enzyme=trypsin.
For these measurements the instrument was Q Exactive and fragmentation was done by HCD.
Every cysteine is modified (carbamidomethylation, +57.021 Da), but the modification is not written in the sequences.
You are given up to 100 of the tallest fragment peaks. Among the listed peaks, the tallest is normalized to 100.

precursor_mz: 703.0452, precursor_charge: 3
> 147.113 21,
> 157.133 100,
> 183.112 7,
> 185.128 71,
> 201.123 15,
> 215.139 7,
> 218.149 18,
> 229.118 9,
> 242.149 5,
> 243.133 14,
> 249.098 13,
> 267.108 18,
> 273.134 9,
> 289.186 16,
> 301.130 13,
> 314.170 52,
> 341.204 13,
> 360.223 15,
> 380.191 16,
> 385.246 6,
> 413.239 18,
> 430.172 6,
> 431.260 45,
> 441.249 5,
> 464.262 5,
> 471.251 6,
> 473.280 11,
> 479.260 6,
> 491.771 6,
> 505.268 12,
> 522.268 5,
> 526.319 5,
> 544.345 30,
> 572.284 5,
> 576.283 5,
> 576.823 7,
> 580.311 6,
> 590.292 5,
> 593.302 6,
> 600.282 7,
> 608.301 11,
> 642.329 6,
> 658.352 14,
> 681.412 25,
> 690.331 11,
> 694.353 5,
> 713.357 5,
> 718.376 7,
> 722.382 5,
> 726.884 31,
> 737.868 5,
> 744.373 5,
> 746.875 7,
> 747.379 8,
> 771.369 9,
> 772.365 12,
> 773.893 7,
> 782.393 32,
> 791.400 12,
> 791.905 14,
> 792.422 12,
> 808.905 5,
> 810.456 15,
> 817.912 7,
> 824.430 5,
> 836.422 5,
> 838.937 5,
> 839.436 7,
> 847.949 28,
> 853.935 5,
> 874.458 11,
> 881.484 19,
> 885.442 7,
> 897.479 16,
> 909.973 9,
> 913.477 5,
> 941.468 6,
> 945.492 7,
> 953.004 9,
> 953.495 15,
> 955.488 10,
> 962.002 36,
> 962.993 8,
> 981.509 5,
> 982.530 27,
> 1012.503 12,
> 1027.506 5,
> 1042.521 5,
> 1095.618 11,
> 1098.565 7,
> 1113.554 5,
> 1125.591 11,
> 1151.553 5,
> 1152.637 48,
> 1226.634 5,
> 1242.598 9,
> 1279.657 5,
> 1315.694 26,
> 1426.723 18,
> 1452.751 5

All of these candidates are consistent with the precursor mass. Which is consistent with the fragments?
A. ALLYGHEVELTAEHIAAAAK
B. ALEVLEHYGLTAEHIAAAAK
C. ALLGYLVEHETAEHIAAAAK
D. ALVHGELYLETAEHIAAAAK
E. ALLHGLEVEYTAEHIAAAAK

Choose B, ALEVLEHYGLTAEHIAAAAK.

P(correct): 99%
Identified fragments:
y1	147.113
y2	218.149
y3	289.186
y4	360.223
y5	431.260
y6	544.345
y7	681.412
y7++	341.204
y8	810.456
y9	881.484
y9++	441.249
y10	982.530
y10++	491.771
y11	1095.618
y12	1152.637
y12++	576.823
y13	1315.694
y13++	658.352
y14	1452.751
y14++	726.884
y15++	791.400
y16++	847.949
y17++	897.479
y18++	962.002
b2	185.128
b3	314.170
b4	413.239
b5	526.319
b7	792.422
b8	955.488
b9	1012.503
b10	1125.591
b11	1226.634
b13	1426.723
b14++	782.393
b15++	838.937
b16++	874.458
b17++	909.973
b18++	945.492
y2-NH3	201.123
y14-NH3++	718.376
y16-NH3++	839.436
y18-H2O++	953.004
y18-NH3++	953.495
b12-H2O	1279.657
a2	157.133
a4	385.246
LT internal	215.139
EV internal	229.118
LE internal	243.133
EH-H2O internal	249.098
EH internal	267.108
HY-CO internal	273.134
HY internal	301.130
LEH internal	380.191
EHY internal	430.172
VLEH internal	479.260
y15++ iso1	791.905